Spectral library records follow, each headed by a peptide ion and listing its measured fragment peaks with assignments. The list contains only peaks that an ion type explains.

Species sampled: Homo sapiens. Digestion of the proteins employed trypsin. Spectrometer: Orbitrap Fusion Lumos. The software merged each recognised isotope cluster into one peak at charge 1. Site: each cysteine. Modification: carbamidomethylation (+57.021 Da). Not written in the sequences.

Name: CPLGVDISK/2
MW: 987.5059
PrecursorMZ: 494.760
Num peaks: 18
84.081 93 immonium K-NH3
86.096 262 immonium L/I
129.102 221 y1-H2O
130.086 158 y1-NH3
147.113 290 y1
216.135 154 y2-H2O
234.145 801 y2
268.166 51 internal-PLG
316.152 46 internal-DIS
328.189 76 internal-VDI
347.231 490 y3
400.203 58 a4
415.219 66 internal-VDIS
428.195 133 b4
462.258 459 y4
482.264 45 internal-PLGVD
561.327 999 y5
828.492 67 y8
Confidence: 0.98

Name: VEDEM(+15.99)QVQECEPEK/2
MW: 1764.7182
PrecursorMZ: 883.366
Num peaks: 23
102.055 43 immonium E
129.103 76 y1-H2O
130.086 60 y1-NH3
147.113 135 y1
201.124 276 a2
217.082 70 internal-ED-CO
227.104 200 internal-EP
229.119 168 b2
245.077 162 internal-ED
258.147 75 y2-H2O
276.102 155 internal-M(+15.99)Q
276.157 101 y2
344.148 184 b3
373.210 999 y3
473.188 90 b4
484.243 153 y4-H2O
662.288 299 y5
791.328 421 y6
902.363 457 y7-NH3
919.387 627 y7
1018.449 474 y8
1129.494 121 y9-NH3
1146.518 141 y9
Confidence: 0.99

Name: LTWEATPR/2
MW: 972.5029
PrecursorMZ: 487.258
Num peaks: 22
86.096 989 immonium L/I
102.055 74 immonium E
159.092 681 immonium W
175.119 203 y1
187.144 308 a2
197.130 143 b2-H2O
215.140 416 b2
255.146 195 y2-NH3
260.140 116 internal-TW-CO
270.125 73 internal-TW-H2O
272.172 137 y2
288.136 136 internal-TW
316.129 68 internal-WE
373.223 58 y3
383.208 61 b3-H2O
426.247 88 y4-H2O
444.258 638 y4
555.294 155 y5-H2O
573.303 907 y5
742.356 282 y6-NH3
759.382 999 y6
860.431 393 y7
Confidence: 0.99

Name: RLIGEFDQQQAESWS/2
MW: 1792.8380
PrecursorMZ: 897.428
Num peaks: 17
101.071 172 immonium Q
129.113 121 a1
159.092 886 immonium W
244.093 119 internal-DQ
274.121 327 y2-H2O
383.281 133 b3
569.343 225 b5
831.441 999 b7
959.501 606 b8
1087.554 397 b9
1187.624 186 a10
1215.605 277 b10
1415.702 281 b12
1416.694 281 b12 isotope
1484.717 345 b13-H2O
1485.687 195 b13-NH3
1502.747 199 b13
Confidence: 0.99